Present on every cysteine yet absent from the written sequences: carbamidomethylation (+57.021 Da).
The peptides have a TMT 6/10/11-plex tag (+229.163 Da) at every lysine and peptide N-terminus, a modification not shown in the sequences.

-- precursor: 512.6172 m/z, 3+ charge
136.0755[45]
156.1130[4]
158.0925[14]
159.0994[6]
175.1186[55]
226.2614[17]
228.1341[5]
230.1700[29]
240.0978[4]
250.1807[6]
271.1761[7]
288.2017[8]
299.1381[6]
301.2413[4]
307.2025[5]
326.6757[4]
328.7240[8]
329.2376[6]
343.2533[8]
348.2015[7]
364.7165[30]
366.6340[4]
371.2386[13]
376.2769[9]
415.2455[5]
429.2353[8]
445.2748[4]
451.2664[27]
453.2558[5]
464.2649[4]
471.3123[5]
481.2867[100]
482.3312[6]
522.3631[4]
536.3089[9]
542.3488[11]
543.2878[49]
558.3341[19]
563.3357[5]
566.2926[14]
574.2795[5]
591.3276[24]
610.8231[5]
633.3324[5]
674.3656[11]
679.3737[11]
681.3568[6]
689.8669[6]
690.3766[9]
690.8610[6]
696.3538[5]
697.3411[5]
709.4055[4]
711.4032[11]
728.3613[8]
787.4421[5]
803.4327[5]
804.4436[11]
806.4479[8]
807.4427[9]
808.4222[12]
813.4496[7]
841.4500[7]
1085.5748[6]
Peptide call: IRNDELDYLR
Chance of being right: 0.99
Modified residues: only the fixed ones
Formula: C64[13C]4H111N18[15N]O21
Calculated monoisotopic mass: 1534.8306 Da
Matched intensity: 46%
From protein: TBC1 domain family member 31 (TBC1D31, Q96DN5)
Residues whose order the peaks leave open: none
Fragment matches:
136.0755[45] = immonium Y
156.1130[4] = ?
158.0925[14] = y1-NH3+
159.0994[6] = ?
175.1186[55] = y1+
226.2614[17] = ?
228.1341[5] = ?
230.1700[29] = intact tag
240.0978[4] = ?
250.1807[6] = b2++
271.1761[7] = y2-NH3+
288.2017[8] = y2+
299.1381[6] = ?
301.2413[4] = ?
307.2025[5] = b3++
326.6757[4] = ?
328.7240[8] = ?
329.2376[6] = ?
343.2533[8] = b1+
348.2015[7] = ?
364.7165[30] = b4++
366.6340[4] = ?
371.2386[13] = ?
376.2769[9] = ?
415.2455[5] = ?
429.2353[8] = b5++
445.2748[4] = ?
451.2664[27] = y3+
453.2558[5] = ?
464.2649[4] = ?
471.3123[5] = ?
481.2867[100] = ?
482.3312[6] = b2-NH3+
522.3631[4] = ?
536.3089[9] = ?
542.3488[11] = ?
543.2878[49] = b7++
558.3341[19] = ?
563.3357[5] = ?
566.2926[14] = y4+
574.2795[5] = ?
591.3276[24] = ?
610.8231[5] = ?
633.3324[5] = ?
674.3656[11] = ?
679.3737[11] = y5+
681.3568[6] = b9++
689.8669[6] = ?
690.3766[9] = ?
690.8610[6] = ?
696.3538[5] = ?
697.3411[5] = ?
709.4055[4] = ?
711.4032[11] = b4-NH3+
728.3613[8] = ?
787.4421[5] = ?
803.4327[5] = ?
804.4436[11] = ?
806.4479[8] = ?
807.4427[9] = ?
808.4222[12] = y6+
813.4496[7] = ?
841.4500[7] = ?
1085.5748[6] = b7+

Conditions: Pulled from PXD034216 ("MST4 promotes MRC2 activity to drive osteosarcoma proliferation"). The sample comes from Homo sapiens. Sample details: strain: SaOS-2; material: osteosarcoma cells; tmt mix: MST4 overexpression and empty vector control, three replicates each. Proteolytic enzyme: trypsin. Spectra were acquired by HCD fragmentation; the instrument was Orbitrap Fusion.